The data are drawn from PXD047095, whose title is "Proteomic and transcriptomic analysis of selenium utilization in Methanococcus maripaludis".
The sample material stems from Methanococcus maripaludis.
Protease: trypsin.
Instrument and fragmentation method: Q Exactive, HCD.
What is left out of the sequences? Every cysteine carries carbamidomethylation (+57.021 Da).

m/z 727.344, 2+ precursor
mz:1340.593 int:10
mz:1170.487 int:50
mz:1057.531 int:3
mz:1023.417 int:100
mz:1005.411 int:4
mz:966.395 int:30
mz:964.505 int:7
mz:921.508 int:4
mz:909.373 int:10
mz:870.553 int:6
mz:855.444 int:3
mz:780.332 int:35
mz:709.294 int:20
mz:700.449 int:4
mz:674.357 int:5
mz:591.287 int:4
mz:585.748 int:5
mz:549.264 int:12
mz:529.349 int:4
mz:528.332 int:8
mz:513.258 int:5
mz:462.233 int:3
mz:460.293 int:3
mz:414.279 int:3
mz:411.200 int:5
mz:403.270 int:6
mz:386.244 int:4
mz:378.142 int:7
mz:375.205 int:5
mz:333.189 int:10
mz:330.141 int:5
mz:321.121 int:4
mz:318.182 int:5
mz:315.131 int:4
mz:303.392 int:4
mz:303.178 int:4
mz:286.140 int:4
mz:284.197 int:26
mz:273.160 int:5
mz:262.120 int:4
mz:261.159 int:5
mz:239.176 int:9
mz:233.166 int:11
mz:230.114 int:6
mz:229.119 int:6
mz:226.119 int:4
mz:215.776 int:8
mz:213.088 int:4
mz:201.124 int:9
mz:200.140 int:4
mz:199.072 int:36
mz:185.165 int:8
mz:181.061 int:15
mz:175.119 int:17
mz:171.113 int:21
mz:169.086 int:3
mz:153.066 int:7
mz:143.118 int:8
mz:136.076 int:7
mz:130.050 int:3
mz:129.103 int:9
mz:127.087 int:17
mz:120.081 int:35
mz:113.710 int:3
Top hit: IGLFGGEACSESAR
Assignment confidence: 99%
Chemical formula: C60H96N18O22S | Explained intensity: 63% | Bond coverage: 12 of 13 | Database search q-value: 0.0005 | Precursor neutral mass: 1452.673 Da
Peak annotations: 175.119 (y1+), 333.189 (y3+), 462.233 (y4+), 549.264 (y5+), 709.294 (y6+), 780.332 (y7+), 909.373 (y8+), 966.395 (y9+), 1023.417 (y10+), 1170.487 (y11+), 585.748 (y11++), 1340.593 (y13+), 171.113 (b2+), 284.197 (b3+), 674.357 (b7+), 1005.411 (y10-H2O+), 143.118 (a2+), 233.166 (LF-CO internal), 261.159 (LF internal), 262.120 (FGG internal), 315.131 (GGEA internal), 318.182 (GLF internal), 375.205 (GLFG internal), 120.081 (immonium F)